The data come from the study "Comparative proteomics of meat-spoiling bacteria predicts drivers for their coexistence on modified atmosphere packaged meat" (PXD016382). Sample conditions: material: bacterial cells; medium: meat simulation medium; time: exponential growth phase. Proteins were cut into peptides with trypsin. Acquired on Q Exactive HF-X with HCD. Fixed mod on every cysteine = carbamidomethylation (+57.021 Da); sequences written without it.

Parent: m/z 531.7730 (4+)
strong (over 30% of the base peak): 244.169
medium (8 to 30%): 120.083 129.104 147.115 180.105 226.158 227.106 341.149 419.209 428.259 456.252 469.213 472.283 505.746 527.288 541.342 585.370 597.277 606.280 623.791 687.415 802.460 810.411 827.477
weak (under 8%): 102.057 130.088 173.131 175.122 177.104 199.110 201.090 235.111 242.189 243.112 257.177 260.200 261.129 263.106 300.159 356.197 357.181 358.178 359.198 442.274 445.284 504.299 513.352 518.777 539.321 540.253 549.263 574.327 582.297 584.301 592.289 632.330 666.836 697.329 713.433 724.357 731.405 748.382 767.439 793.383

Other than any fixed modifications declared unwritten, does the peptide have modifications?
No, nothing to report.

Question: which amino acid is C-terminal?
Lysine [K].

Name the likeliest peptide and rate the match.
RPIEDHFDSNPELEANLK, 99%

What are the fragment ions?
147.115: y1
260.200: y2
445.284: y4
574.327: y5
687.415: y6
748.382: b6
505.746: b8++
549.263: b9++
606.280: b10++
129.104: y1-H2O
130.088: y1-NH3
242.189: y2-H2O
428.259: y4-NH3
175.122: b3-H2O++
540.253: b9-H2O++
597.277: b10-H2O++
341.149: int NPE
102.057: E immonium
120.083: F immonium